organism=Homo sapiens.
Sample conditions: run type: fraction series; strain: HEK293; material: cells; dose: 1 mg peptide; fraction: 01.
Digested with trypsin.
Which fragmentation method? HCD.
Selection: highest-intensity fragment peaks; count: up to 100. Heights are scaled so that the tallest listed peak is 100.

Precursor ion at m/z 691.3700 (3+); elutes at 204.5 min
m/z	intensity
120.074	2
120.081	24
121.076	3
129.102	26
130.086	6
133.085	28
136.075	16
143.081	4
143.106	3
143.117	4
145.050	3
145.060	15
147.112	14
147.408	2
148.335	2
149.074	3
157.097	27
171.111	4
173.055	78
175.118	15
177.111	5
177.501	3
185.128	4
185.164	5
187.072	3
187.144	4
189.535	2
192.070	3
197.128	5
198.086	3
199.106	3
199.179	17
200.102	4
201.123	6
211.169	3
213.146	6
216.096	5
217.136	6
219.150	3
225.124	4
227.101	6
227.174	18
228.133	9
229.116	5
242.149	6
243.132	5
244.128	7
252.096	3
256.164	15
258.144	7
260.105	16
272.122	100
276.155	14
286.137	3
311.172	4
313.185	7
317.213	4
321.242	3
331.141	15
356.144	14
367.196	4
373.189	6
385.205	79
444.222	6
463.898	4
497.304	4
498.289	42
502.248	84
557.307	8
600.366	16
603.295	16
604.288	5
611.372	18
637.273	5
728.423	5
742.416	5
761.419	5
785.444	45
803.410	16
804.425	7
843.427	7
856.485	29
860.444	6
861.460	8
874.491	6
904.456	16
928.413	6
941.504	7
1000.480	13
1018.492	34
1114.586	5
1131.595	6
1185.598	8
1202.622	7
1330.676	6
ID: [+43.0058]-EVLLLMQALNTLSTPEEK
Confidence in the match: confident, 99%
PTMs: carbamylation on the N-terminus; Chemical formula: C90H154N22O31S; Error: +0.5 ppm; Explained intensity: 65%; Backbone bonds with an ion: 15 of 17; Observed mass: 2071.088 Da; Stretches of unproven order: L12-S13, P15-E16
Annotated peaks: y1 +K (147.112); y2 +E (276.155); y4 +PE (502.248); y5 +T (603.295); y7 +LS (803.410); y8 +T (904.456); y9 +N (1018.492); y11 +AL (1202.622); y12 +Q (1330.676); b1 +[+43.0058]-E (173.055); b2 +V (272.122); b3 +L (385.205); b4 +L (498.289); b5 +L (611.372); b6 +M (742.416); b8 +QA (941.504); y1-H2O (129.102); y1-NH3 (130.086); y2-H2O (258.144); y8-NH3^2 (444.222); y9-H2O (1000.480); y11-NH3 (1185.598); b3-H2O (367.196); a1 (145.060); a2 (244.128); int(TP-CO) (171.111); int(AL) (185.128); int(NT-H2O) (198.086); int(TP) (199.106); int(LL-CO) (199.179); int(QA) (200.102); int(LS) (201.123); int(NT) (216.096); int(PE) (227.101); int(LL) (227.174); int(LN) (228.133); int(MQ) (260.105); int(STP) (286.137); int(QAL) (313.185); int(MQA) (331.141); int(PEE) (356.144); int(LMQ) (373.189)